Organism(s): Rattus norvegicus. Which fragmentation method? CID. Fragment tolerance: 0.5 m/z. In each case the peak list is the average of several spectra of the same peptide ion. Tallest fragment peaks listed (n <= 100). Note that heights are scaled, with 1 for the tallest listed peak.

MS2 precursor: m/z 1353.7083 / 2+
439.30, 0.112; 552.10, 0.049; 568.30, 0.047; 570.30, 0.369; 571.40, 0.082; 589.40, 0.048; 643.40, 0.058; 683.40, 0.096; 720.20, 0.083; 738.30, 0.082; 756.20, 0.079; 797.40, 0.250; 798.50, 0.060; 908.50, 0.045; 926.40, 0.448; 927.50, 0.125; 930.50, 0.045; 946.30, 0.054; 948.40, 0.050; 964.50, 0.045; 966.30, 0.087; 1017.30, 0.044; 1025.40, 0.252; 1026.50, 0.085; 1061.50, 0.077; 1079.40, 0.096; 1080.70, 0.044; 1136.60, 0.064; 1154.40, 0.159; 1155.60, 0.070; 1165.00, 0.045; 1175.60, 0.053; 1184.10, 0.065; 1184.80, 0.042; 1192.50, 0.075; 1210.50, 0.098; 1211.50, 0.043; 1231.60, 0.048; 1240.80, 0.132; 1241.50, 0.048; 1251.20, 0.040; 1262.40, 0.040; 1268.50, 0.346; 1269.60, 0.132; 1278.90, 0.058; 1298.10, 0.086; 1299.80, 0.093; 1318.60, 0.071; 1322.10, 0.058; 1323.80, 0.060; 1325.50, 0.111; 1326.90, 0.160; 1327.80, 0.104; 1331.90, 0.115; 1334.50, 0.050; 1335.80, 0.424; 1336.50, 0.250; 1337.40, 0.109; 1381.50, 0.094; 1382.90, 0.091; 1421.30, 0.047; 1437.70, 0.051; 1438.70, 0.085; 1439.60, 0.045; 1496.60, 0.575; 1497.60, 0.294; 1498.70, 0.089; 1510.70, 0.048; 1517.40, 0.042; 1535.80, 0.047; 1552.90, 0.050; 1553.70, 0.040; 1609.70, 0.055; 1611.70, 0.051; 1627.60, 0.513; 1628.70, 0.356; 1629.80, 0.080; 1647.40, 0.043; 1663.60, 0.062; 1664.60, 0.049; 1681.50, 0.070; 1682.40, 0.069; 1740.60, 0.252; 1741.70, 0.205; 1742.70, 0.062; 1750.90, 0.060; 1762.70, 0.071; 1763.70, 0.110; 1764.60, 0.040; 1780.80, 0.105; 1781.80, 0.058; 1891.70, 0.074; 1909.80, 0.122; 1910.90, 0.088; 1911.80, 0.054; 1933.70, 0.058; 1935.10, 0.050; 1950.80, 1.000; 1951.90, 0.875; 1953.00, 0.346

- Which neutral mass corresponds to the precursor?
  2705.402 Da [(m/z − 1.00728) × 2].

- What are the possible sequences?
  LILLDSTPLLMDLNEVENIMTYR
Confidence: 0.99
Alternatives: none in contention

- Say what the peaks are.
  {"439.30": "y3", "570.30": "y4", "683.40": "y5", "797.40": "y6", "926.40": "y7", "1025.40": "y8", "1154.40": "y9", "1268.50": "y10", "1381.50": "y11", "1496.60": "y12", "1627.60": "y13", "1740.60": "y14", "1950.80": "y16", "1184.10": "y20 2+", "1240.80": "y21 2+", "568.30": "b5", "756.20": "b7", "966.30": "b9", "1079.40": "b10", "1210.50": "b11", "1325.50": "b12", "1438.70": "b13", "1552.90": "b14", "1780.80": "b16", "1909.80": "b17", "552.10": "y4-H2O", "1609.70": "y13-H2O", "738.30": "b7-H2O", "948.40": "b9-H2O", "1061.50": "b10-H2O", "1192.50": "b11-H2O", "1535.80": "b14-NH3", "1763.70": "b16-NH3", "571.40": "y4 M+1", "798.50": "y6 M+1", "927.50": "y7 M+1", "1026.50": "y8 M+1", "1155.60": "y9 M+1", "1211.50": "b11 M+1", "1269.60": "y10 M+1", "1439.60": "b13 M+1", "1497.60": "y12 M+1", "1628.70": "y13 M+1", "1741.70": "y14 M+1", "1764.60": "b16-NH3 M+1", "1781.80": "b16 M+1", "1910.90": "b17 M+1", "1951.90": "y16 M+1"}